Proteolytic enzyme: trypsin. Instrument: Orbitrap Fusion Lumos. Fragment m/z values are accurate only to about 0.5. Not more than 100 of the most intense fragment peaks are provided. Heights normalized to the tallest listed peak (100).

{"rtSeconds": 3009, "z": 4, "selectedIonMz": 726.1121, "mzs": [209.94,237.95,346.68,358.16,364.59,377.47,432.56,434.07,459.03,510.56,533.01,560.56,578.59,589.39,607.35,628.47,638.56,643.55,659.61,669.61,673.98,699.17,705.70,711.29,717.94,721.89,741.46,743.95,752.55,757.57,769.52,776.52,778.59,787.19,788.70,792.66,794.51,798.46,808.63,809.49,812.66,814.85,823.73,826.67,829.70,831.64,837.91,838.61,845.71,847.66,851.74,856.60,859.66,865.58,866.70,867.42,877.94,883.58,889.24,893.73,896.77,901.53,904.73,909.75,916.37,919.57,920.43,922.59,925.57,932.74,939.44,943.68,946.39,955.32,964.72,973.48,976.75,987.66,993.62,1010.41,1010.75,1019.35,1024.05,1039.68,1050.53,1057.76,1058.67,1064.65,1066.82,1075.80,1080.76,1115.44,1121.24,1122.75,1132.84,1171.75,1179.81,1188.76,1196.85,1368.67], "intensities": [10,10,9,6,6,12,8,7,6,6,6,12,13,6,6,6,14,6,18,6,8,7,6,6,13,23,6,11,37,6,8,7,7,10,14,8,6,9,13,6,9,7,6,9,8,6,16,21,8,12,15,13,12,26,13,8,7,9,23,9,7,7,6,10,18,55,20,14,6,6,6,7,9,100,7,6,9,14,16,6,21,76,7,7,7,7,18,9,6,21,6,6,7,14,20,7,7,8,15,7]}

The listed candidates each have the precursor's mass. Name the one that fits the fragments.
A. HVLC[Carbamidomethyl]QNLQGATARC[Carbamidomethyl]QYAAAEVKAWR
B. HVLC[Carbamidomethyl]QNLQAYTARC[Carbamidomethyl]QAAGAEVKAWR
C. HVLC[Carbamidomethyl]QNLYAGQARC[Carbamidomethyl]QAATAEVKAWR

B fits best.

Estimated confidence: 0.99
Explained peaks: y3 (432.56) | y8(2+) (459.03) | b4 (510.56) | b9(2+) (533.01) | y4 (560.56) | b5 (638.56) | y5 (659.61) | prec-H2O(4+) (721.89) | b13-H2O(2+) (769.52) | y6 (788.70) | y21(3+) (798.46) | y15(2+) (837.91) | y22(3+) (851.74) | y7 (859.66) | b7 (865.58) | b7 13C (866.70) | y16(2+) (919.57) | b15(2+) or y24(3+) (922.59) | y17(2+) (955.32) | y9 (987.66) | b8 or b17(2+) (993.62) | y18(2+) (1019.35) | b19(2+) (1057.76) | y10 (1058.67) | b9 (1064.65) | y19(2+) (1075.80) | y20(2+) (1132.84) | b21(2+) (1171.75) | y21(2+) (1196.85)